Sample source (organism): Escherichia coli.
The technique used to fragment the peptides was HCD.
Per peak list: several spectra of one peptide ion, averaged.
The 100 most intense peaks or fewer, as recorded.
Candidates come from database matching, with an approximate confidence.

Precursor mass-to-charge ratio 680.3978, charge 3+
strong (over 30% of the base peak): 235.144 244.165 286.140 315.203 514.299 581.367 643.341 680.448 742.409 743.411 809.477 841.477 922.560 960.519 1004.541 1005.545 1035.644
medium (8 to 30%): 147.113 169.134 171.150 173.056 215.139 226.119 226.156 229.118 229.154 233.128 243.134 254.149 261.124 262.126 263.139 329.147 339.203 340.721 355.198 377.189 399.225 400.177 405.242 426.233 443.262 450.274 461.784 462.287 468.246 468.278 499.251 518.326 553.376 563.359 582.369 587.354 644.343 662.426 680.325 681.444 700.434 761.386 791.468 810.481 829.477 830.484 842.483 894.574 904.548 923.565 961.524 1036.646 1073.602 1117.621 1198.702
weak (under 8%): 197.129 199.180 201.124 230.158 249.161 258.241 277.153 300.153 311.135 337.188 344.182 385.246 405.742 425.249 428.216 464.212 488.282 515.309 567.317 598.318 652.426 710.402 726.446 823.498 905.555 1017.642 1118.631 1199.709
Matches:
1. PVGTLLVELIYVVEAQAPK (99%)
PTMs: none; Species: Escherichia coli
Ion assignments: y1 = 147.113, a2 = 169.134, b2 = 197.129, int(VE-CO) = 201.124, int(TL) = 215.139, a3 = 226.156, int(VE) = 229.118, int(YV-CO) = 235.144, int(EL) = 243.134, y2 = 244.165, int(IY-CO) = 249.161, b3 = 254.149, int(YV) = 263.139, int(IY) = 277.153, int(VEA) = 300.153, int(EAQ-H2O) = 311.135, y3 = 315.203, int(EAQ) = 329.147, b4-H2O = 337.188, b4 = 355.198, int(GTLL) = 385.246, int(VVEA) = 399.225, int(EAQA) = 400.177, y4-H2O = 425.249, y4-NH3 = 426.233, int(VEAQ) = 428.216, y4 = 443.262, b5-H2O = 450.274, b5 = 468.278, y5 = 514.299, y5 M+1 = 515.309, a6 = 553.376, b6-H2O = 563.359, b6 = 581.367, b6 M+1 = 582.369, y6 = 643.341, y6 M+1 = 644.343, b7-H2O = 662.426, y7 = 742.409, y7 M+1 = 743.411, b8-H2O = 791.468, b8 = 809.477, b8 M+1 = 810.481, y8 = 841.477, y8 M+1 = 842.483, a9 = 894.574, b9-H2O = 904.548, b9-H2O M+1 = 905.555, b9 = 922.560, b9 M+1 = 923.565, y9 = 1004.541, y9 M+1 = 1005.545, b10-H2O = 1017.642, b10 = 1035.644, b10 M+1 = 1036.646, y10 = 1117.621, y10 M+1 = 1118.631, b11 = 1198.702, b11 M+1 = 1199.709